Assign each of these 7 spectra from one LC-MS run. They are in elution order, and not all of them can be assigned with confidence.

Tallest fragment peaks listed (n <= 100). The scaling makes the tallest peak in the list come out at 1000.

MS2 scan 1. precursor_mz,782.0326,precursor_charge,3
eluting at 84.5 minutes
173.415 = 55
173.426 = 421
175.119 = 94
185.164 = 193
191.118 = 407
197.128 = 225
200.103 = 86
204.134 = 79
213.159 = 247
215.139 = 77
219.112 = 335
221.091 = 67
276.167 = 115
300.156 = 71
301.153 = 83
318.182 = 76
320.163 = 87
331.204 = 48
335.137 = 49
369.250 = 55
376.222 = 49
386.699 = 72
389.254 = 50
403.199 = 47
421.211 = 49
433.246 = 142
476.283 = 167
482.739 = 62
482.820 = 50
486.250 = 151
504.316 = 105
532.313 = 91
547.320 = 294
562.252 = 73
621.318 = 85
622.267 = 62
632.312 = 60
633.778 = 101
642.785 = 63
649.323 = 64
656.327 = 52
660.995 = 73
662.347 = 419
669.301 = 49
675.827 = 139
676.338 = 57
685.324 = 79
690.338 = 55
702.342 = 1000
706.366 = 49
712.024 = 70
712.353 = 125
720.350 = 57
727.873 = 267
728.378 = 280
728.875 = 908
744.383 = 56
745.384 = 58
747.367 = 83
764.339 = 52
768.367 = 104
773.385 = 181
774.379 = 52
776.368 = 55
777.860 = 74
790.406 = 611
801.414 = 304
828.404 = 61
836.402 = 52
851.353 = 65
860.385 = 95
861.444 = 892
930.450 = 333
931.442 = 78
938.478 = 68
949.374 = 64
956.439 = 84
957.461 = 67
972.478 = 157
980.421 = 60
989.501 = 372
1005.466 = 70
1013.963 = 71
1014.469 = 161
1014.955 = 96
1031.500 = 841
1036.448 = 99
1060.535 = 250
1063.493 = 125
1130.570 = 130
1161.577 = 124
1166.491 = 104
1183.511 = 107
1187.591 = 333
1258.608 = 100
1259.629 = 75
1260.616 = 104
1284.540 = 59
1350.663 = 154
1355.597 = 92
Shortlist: {"AFVDEKC[+58.0055]QGFTAQAQDASITR": "90%"}
Protein: YoaR-like putative peptidoglycan binding domain-containing protein (CLOSTASPAR_06179, C0DA76)
Protein positions: 136-156
Assignments: 175.119 (y(1)+); 191.118 (a(2)+); 219.112 (b(2)+); 276.167 (y(2)+); 301.153 (TAQ internal); 318.182 (b(3)+); 320.163 (FTA internal); 386.699 (y(7)-H2O++); 389.254 (y(3)+); 476.283 (y(4)+); 486.250 (y(9)-H2O++); 547.320 (y(5)+); 562.252 (b(5)+); 633.778 (b(11)-H2O++); 642.785 (b(11)++); 662.347 (y(6)+); 669.301 (b(12)-H2O++); 690.338 (b(6)+); 747.367 (y(14)++); 773.385 (y(7)-NH3+); 776.368 (p-NH3+++); 790.406 (y(7)+); 851.353 (b(7)+); 861.444 (y(8)+); 956.439 (y(17)++); 972.478 (y(9)-NH3+); 989.501 (y(9)+); 1013.963 (y(18)++); 1014.469 (y(18)++ isotope); 1036.448 (b(9)+); 1060.535 (y(10)+); 1063.493 (y(19)++); 1161.577 (y(11)+); 1166.491 (b(10)-NH3+); 1183.511 (b(10)+); 1284.540 (b(11)+); 1355.597 (b(12)+)

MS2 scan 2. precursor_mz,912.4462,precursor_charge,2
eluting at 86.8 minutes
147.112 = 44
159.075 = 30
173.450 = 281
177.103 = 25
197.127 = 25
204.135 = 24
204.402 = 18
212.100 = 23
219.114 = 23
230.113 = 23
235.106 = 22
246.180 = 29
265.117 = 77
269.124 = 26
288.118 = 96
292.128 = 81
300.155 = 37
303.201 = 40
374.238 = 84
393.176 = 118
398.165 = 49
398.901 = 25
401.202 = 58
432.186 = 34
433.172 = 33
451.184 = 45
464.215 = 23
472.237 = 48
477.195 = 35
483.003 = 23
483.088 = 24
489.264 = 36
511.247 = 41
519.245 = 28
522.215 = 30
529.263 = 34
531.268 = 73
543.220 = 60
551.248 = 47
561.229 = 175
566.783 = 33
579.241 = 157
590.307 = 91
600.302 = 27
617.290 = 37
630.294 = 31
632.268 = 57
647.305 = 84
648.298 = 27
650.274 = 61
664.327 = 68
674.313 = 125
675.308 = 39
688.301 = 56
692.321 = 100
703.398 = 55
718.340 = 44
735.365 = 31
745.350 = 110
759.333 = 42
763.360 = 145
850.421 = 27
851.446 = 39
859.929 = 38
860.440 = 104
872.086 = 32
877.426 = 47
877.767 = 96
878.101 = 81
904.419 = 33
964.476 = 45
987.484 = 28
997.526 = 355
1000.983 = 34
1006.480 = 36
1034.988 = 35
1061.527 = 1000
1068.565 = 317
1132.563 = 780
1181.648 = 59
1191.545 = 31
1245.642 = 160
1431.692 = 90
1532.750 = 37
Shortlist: {"GAYTGEIAPNM[+15.9949]LTDAGVK": "99%"}
Order taken from the database: G1-Y3, G5-E6
Assignments: 147.112 (y(1)+); 159.075 (TG internal); 212.100 (PN internal); 235.106 (AY internal); 246.180 (y(2)+); 265.117 (YT internal); 288.118 (TGE internal); 292.128 (b(3)+); 300.155 (GEI internal); 303.201 (y(3)+); 374.238 (y(4)+); 393.176 (b(4)+); 401.202 (TGEI internal); 432.186 (b(5)-H2O+); 451.184 (YTGE internal); 472.237 (y(5)-NH3+); 489.264 (y(5)+); 531.268 (y(10)++); 561.229 (b(6)-H2O+); 566.783 (y(11)++); 579.241 (b(6)+); 590.307 (y(6)+); 664.327 (a(7)+); 674.313 (b(7)-H2O+); 692.321 (b(7)+); 703.398 (y(7)+); 735.365 (a(8)+); 745.350 (b(8)-H2O+); 763.360 (b(8)+); 850.421 (y(8)+); 964.476 (y(9)+); 997.526 (y(10)-CH4SO+); 1061.527 (y(10)+); 1068.565 (y(11)-CH4SO+); 1132.563 (y(11)+); 1181.648 (y(12)-CH4SO+); 1245.642 (y(12)+); 1532.750 (y(15)+)

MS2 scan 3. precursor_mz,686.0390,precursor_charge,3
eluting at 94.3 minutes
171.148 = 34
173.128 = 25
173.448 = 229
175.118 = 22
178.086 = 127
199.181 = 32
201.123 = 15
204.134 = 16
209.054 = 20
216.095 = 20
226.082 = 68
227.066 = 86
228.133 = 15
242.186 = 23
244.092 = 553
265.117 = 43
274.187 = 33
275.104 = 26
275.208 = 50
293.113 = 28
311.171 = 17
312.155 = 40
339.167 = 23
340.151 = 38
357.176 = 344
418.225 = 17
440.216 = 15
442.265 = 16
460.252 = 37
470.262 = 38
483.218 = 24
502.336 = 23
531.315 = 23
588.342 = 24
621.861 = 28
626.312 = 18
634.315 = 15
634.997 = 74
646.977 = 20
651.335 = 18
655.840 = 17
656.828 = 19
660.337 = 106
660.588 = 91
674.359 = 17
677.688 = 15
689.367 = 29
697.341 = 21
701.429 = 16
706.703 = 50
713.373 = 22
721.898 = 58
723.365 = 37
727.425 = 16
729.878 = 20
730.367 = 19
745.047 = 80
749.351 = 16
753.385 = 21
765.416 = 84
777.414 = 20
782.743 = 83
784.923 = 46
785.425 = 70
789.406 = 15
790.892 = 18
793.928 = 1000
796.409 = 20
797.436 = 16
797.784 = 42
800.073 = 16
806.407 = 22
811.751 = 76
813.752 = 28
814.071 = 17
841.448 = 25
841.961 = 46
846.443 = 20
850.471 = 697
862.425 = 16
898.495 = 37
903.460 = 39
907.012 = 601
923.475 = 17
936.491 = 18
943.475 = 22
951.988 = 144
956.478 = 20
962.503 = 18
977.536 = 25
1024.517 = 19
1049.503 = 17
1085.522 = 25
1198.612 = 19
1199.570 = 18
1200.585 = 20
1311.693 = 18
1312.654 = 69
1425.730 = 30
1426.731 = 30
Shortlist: {"DQLIGSAEERNVLENLKK": "99%"}
Protein: Ferredoxin (ABID13_005700, A0A3E2VB68)
Protein positions: 455-472
Order taken from the database: D1-Q2, A7-E8, E9-V12, N15-L16
Assignments: 216.095 (a(2)+); 226.082 (b(2)-H2O+); 227.066 (b(2)-NH3+); 228.133 (NL internal); 242.186 (LK internal); 244.092 (b(2)+); 275.208 (y(2)+); 339.167 (b(3)-H2O+); 340.151 (b(3)-NH3+); 357.176 (b(3)+); 442.265 (a(4)+); 470.262 (b(4)+); 502.336 (y(4)+); 621.861 (y(10)++); 656.828 (b(12)++); 713.373 (b(13)++); 721.898 (y(12)++); 765.416 (y(13)++); 784.923 (y(14)-H2O++); 785.425 (y(14)-H2O++ isotope); 793.928 (y(14)++); 841.961 (y(15)-NH3++); 850.471 (y(15)++); 898.495 (y(16)-NH3++); 907.012 (y(16)++); 1312.654 (b(12)+); 1425.730 (b(13)+); 1426.731 (b(13)+ isotope)

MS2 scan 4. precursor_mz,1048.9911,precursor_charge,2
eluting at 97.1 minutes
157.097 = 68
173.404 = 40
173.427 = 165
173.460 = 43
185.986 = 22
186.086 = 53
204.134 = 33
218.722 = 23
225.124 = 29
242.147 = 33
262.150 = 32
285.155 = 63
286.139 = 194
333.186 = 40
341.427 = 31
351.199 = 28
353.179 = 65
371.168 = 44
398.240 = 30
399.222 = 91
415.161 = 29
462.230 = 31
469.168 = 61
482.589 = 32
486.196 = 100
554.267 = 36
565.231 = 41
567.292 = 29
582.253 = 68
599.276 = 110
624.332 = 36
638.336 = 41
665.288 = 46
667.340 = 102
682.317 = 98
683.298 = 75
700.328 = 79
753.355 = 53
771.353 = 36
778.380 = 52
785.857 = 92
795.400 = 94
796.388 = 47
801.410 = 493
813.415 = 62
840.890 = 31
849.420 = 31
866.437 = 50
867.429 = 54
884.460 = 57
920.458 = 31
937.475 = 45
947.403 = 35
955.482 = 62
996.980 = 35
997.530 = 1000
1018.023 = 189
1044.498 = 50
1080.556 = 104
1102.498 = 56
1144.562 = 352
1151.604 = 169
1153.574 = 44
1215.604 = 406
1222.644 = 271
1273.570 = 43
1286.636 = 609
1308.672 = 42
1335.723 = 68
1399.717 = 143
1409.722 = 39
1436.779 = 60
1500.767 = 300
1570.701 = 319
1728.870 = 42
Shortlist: {"GVELQPAENDYQESSVFGK": "90%"}
Order taken from the database: G1-V2, A7-E8, N9-D10, Y11-V16, G18-K19
Assignments: 157.097 (b(2)+); 204.134 (y(2)+); 286.139 (b(3)+); 351.199 (y(3)+); 399.222 (b(4)+); 624.332 (b(6)+); 785.857 (y(14)++); 1044.498 (y(9)+); 1273.570 (y(11)+); 1570.701 (y(14)+)

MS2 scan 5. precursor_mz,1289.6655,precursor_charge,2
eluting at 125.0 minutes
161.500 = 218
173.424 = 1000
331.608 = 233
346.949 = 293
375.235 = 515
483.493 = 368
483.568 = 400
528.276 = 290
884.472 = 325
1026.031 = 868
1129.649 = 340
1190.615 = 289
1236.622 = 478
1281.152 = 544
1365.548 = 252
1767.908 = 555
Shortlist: {"VVSQNPGEPEFHQAVKEVLDSLR": "60%", "other": "40%"}
Assignments: 375.235 (y(3)+); 528.276 (b(5)+); 884.472 (y(15)++); 1026.031 (y(18)++); 1129.649 (y(10)+); 1281.152 (p-NH3++)

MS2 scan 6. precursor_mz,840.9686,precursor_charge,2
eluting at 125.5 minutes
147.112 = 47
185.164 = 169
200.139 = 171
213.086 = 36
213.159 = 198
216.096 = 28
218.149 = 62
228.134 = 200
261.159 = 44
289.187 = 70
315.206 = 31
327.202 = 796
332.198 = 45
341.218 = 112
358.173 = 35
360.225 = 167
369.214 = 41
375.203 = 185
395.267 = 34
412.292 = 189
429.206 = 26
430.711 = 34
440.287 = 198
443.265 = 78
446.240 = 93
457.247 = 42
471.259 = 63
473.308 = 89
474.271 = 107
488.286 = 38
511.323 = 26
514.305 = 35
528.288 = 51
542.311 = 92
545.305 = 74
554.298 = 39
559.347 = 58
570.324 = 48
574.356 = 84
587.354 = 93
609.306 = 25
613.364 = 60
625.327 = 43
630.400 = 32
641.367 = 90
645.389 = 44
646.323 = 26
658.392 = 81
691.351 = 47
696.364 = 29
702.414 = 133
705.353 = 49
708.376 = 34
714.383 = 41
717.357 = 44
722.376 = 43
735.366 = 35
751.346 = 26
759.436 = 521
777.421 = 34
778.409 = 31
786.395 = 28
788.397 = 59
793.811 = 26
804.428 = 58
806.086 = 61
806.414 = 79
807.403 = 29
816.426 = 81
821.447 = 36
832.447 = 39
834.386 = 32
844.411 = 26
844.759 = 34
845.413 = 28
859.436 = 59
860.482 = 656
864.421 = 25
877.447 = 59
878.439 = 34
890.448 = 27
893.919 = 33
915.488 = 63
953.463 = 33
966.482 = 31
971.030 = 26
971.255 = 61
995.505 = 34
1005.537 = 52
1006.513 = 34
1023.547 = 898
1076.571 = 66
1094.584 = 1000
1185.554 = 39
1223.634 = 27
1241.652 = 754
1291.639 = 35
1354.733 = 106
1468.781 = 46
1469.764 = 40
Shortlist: {"VLNLFAYTGGATLAAAK": "99%"}
Order taken from the database: V1-L2
Assignments: 147.112 (y(1)+); 185.164 (a(2)+); 200.139 (y(2)-H2O+); 213.159 (b(2)+); 216.096 (TGG internal); 218.149 (y(2)+); 228.134 (LN internal); 261.159 (LF internal); 289.187 (y(3)+); 327.202 (b(3)+); 332.198 (LFA internal); 341.218 (LNL internal); 360.225 (y(4)+); 375.203 (NLF internal); 412.292 (a(4)+); 440.287 (b(4)+); 446.240 (NLFA internal); 473.308 (y(5)+); 488.286 (LNLF internal); 570.324 (b(5)-NH3+); 574.356 (y(6)+); 587.354 (b(5)+); 630.400 (a(6)+); 641.367 (b(6)-NH3+); 645.389 (y(7)+); 658.392 (b(6)+); 702.414 (y(8)+); 759.436 (y(9)+); 804.428 (b(7)-NH3+); 821.447 (b(7)+); 860.482 (y(10)+); 1005.537 (y(11)-H2O+); 1006.513 (y(11)-NH3+); 1023.547 (y(11)+); 1076.571 (y(12)-H2O+); 1094.584 (y(12)+); 1223.634 (y(13)-H2O+); 1241.652 (y(13)+); 1354.733 (y(14)+); 1468.781 (y(15)+)

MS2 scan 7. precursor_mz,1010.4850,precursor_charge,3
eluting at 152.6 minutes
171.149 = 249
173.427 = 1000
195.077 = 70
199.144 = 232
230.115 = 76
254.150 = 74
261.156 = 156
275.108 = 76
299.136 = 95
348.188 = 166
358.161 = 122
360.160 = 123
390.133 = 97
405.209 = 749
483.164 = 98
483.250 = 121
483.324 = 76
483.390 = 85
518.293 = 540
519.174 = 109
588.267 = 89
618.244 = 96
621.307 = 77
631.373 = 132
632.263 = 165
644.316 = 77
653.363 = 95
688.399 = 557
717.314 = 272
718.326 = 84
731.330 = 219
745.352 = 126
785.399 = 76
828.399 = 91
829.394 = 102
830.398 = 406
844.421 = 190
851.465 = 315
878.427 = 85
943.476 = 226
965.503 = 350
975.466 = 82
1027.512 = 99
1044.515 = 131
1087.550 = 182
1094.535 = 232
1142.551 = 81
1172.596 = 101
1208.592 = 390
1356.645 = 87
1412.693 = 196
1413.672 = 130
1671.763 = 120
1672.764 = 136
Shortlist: {"VVC[+58.0055]LDEILTQSVDGSGFNENYGLLGSNK": "90%"}
Protein: Coenzyme F420:L-glutamate ligase-like domain-containing protein (CLOSTASPAR_02676, C0D094)
Protein positions: 220-247
Assignments: 171.149 (a(2)+); 199.144 (b(2)+); 230.115 (TQ internal); 261.156 (y(2)+); 275.108 (C[+58.0055]L internal); 348.188 (y(3)+); 358.161 (LDE internal); 360.160 (b(3)+); 390.133 (C[+58.0055]LD internal); 405.209 (y(4)+); 483.250 (y(9)++); 518.293 (y(5)+); 519.174 (C[+58.0055]LDE internal); 588.267 (b(5)+); 631.373 (y(6)+); 688.399 (y(7)+); 717.314 (b(6)+); 830.398 (b(7)+); 851.465 (y(8)+); 943.476 (b(8)+); 965.503 (y(9)+); 1044.515 (b(9)+); 1094.535 (y(10)+); 1172.596 (b(10)+); 1208.592 (y(11)+); 1412.693 (y(13)+); 1671.763 (y(16)+); 1672.764 (y(16)+ isotope)

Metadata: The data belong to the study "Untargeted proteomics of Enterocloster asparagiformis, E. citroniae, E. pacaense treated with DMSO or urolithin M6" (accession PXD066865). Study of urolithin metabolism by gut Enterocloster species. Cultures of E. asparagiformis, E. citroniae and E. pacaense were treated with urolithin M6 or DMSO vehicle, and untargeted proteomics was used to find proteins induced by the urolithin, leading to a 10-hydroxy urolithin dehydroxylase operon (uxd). Conditions of this sample: material: cell lysate; treatment: vehicle (DMSO); time: 4 h. Digestion enzyme: trypsin. Acquisition was done on Orbitrap Fusion.